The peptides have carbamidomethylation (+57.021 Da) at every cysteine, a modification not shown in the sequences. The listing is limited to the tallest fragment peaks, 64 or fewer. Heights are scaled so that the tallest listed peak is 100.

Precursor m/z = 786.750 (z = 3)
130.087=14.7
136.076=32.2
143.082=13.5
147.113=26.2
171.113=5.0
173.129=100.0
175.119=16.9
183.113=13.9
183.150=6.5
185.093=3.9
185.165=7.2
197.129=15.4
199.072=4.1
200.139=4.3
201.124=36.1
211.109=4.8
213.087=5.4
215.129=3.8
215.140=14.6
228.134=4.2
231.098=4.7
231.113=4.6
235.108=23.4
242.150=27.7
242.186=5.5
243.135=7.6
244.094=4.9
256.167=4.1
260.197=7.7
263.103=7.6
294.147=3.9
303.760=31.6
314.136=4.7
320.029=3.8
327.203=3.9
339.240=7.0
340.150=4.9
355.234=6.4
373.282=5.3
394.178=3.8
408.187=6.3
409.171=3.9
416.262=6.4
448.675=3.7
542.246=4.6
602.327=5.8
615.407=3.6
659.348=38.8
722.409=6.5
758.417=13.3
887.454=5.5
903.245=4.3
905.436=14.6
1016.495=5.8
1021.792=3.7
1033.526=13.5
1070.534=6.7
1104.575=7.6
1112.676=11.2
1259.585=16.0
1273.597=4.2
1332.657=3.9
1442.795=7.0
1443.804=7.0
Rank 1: SLETENLEPLKSTGEDLEILK
Assignment confidence: 0.90
Formula: C102H172N24O39
Monoisotopic mass: 2357.2214 Da
Matched intensity: 35%
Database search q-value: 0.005
Protein match: Nestin (NES, F6YXF3)
Position in protein: 986-1006
Precursor neutral mass: 2357.228 Da
Stretches of unproven order: S1-L2, E3-E8, P9-K11, S12-D16, L17-E18
Identified fragments:
ion	m/z
y_1-NH3	130.09
y_1	147.11
a_2	173.13
b_2-H2O	183.11
b_2	201.12
y_2-H2O	242.19
y_2	260.20
PLK internal	339.24
y_3	373.28
b_5-H2O	542.25
y_5	615.41
y_10	1104.58
y_13	1442.80
y_13 iso1	1443.80

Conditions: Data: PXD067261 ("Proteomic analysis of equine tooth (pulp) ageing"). Sample organism: Equus caballus. The sample: material: dental pulp of cheek tooth; extract: guanidine hydrochloride extract. Proteolysis was carried out with trypsin. These spectra were measured on Q Exactive HF.